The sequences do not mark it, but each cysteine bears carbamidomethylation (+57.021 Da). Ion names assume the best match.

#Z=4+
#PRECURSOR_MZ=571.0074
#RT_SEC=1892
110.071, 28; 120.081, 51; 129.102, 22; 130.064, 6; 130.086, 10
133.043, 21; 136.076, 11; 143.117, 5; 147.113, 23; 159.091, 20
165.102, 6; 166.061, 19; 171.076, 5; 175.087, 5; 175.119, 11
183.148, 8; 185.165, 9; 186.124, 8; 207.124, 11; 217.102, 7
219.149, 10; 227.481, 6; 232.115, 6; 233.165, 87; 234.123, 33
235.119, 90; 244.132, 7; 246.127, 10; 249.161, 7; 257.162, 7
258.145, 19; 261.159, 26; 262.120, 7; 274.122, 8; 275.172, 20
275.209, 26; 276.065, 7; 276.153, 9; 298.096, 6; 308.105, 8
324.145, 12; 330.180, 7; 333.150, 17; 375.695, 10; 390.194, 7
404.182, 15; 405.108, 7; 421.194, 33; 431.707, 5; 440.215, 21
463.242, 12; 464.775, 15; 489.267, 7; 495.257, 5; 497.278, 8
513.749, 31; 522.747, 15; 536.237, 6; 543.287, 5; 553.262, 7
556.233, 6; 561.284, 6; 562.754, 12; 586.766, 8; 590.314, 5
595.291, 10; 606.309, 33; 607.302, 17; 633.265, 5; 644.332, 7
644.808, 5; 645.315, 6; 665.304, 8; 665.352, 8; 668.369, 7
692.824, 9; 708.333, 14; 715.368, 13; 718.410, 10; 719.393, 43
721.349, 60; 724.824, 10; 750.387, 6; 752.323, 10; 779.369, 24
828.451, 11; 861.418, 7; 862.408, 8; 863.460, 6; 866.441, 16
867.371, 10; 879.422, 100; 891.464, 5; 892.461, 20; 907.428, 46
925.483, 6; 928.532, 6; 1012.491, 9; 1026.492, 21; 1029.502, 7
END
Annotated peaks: y1 at 147.113, y3 at 275.172, y4 at 390.194, y5 at 489.267, y10 at 1012.491, y11 2+ at 586.766, y14 2+ at 752.323, b5 at 665.304, b5 2+ at 333.150, b7 at 879.422, b7 2+ at 440.215, y1-H2O at 129.102, y1-NH3 at 130.086, y3-H2O at 257.162, y3-NH3 at 258.145, b3-H2O at 404.182, b5-H2O 2+ at 324.145, b7-H2O at 861.418, Imm-H at 110.071, Imm-F at 120.081, Imm-C(cam) at 133.043, Imm-W at 159.091
Rank 1: HFHWGITDDCGSEHLVDGAK
Match probability: 90%
Lower-ranked matches: none found
Modified residues: only the fixed ones | Calculated monoisotopic mass: 2280.0018 Da | Precursor error: -0.6 ppm | Intensity explained: 28% | Backbone bonds with an ion: 9 of 19 | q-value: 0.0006 | Neutral mass: 2280.000 Da | Cleavage: one end was not made by the enzyme | Order taken from the database: H1-G5, G11-L15, G18-A19

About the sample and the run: The biological source of the sample is Bos taurus. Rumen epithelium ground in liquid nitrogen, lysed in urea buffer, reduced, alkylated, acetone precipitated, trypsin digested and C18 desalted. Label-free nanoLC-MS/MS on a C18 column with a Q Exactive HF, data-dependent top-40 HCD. Sample conditions: strain: Holstein; material: rumen epithelium. Protease: trypsin. Instrument used: Q Exactive HF. Fragmentation used: HCD.